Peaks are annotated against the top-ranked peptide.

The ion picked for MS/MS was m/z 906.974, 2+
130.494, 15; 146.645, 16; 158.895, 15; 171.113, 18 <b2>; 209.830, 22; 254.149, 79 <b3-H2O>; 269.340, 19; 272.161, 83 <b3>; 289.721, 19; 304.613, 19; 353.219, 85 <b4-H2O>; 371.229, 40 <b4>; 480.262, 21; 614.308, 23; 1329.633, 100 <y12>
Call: GITVLPESNSDVQGLQR (prob. 90%)
Modified residues: none
Formula: C76H129N23O28
Intensity explained: 71%
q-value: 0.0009
Precursor neutral mass: 1811.933 Da

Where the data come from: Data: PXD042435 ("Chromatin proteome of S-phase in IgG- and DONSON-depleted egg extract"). Source species: Xenopus laevis. Recorded for this sample: material: egg extract replicating chromatin; fraction: band 08. Digestion: trypsin. Instrument for these spectra: Orbitrap Fusion Lumos.